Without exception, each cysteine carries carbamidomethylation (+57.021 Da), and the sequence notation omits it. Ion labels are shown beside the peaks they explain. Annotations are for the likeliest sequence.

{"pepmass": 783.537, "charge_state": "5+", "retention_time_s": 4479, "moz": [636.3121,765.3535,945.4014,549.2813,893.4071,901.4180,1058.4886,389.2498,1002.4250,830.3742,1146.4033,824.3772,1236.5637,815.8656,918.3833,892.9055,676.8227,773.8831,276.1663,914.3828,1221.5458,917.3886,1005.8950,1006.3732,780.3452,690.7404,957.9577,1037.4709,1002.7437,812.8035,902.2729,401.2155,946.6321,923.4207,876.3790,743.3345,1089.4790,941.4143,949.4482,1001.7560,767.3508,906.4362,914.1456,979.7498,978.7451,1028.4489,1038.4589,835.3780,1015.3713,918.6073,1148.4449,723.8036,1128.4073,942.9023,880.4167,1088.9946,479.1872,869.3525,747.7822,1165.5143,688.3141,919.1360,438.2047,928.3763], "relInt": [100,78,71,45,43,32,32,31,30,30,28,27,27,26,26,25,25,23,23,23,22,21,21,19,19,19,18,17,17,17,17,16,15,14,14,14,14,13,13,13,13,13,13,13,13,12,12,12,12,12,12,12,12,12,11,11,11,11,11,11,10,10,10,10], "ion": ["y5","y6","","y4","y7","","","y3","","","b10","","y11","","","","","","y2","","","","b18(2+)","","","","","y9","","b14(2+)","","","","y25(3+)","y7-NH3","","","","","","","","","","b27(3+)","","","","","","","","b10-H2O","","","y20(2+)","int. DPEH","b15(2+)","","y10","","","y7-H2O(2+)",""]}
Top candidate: MLDACSHSEDPEHDISGEMNATHIAQGSQESCITR
Estimated confidence: 90%
Other candidates: none
PTMs: only the fixed ones
Monoisotopic mass: 3912.6408 Da
Share of listed intensity explained: 40%
Bond coverage: 14 of 34
Measured neutral mass: 3912.649 Da

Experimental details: Sample origin: Homo sapiens. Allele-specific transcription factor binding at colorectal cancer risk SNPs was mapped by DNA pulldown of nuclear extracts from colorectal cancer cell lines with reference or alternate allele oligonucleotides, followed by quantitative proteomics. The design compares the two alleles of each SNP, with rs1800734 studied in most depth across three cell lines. The peptides come from proteins digested with trypsin. Frag. method: HCD.